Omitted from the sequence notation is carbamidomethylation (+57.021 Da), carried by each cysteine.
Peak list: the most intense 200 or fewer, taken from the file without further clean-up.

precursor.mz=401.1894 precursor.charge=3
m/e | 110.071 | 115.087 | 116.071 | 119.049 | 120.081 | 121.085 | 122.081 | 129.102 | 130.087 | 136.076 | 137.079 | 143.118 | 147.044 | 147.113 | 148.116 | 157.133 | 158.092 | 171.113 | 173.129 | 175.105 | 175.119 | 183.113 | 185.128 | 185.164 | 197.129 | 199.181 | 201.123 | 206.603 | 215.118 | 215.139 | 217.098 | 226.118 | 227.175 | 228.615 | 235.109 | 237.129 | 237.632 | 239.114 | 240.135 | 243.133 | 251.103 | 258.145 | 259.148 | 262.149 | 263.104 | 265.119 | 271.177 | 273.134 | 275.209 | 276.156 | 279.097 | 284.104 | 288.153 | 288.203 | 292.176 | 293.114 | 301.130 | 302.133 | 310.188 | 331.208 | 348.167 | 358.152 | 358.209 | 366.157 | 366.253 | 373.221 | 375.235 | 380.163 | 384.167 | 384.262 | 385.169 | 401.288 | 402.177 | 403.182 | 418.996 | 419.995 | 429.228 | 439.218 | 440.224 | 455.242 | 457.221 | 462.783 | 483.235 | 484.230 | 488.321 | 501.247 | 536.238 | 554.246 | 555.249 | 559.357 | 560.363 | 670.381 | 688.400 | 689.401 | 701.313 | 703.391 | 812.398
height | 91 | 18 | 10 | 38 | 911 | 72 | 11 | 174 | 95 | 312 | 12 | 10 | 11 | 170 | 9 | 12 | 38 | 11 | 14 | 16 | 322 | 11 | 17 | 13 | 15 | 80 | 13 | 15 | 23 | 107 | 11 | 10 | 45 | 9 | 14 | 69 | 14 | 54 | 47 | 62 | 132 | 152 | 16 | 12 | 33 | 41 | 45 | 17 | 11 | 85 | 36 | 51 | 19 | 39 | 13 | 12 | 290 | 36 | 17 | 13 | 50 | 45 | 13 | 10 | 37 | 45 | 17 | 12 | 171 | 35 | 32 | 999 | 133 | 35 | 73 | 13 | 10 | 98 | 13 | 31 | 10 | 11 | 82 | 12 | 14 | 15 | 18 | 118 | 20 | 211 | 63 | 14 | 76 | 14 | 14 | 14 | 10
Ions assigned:
- H immonium, 110.071
- F immonium, 120.081
- F immonium M+1, 121.085
- y1-H2O+, 129.102
- y1-NH3+, 130.087
- Y immonium, 136.076
- Y immonium M+1, 137.079
- y1+, 147.113
- y1+ M+1, 148.116
- int(TV-CO), 173.129
- int(TV-H2O), 183.113
- int(TV), 201.123
- int(FD-CO), 235.109
- int(HT), 239.114
- int(DY-CO), 251.103
- y2-H2O+, 258.145
- y2-H2O+ M+1, 259.148
- int(FD), 263.104
- int(YE-CO), 265.119
- a2+, 273.134
- y2+, 276.156
- int(DY), 279.097
- int(YE), 293.114
- b2+, 301.130
- b2+ M+1, 302.133
- b3-H2O+, 384.167
- b3-H2O+ M+1, 385.169
- y3+, 439.218
- y3+ M+1, 440.224
- b4-H2O+, 483.235
- b4+, 501.247
- y4-H2O+, 536.238
- y4+, 554.246
- y4+ M+1, 555.249
- y5+, 701.313
Best hit: YHTVFDYEK
Posterior probability: 99%
Mods: none; Calculated mass: 1200.5451 Da; Error: +1.0 ppm; Bond coverage: 6 of 8; Protein match: Aspartic proteinase (LOC101258673, A0A3Q7HDP5); Position in protein: 491-499; Organism: Solanum lycopersicum; Order not shown by the fragments: Y1-H2, T3-V4

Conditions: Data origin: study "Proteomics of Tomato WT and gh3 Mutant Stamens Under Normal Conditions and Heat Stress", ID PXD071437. organism=Solanum lycopersicum. Conditions of this sample: strain: Micro-Tom; material: stamens from 10 mm floral buds. Proteins were cut into peptides with trypsin. MS used: Q Exactive.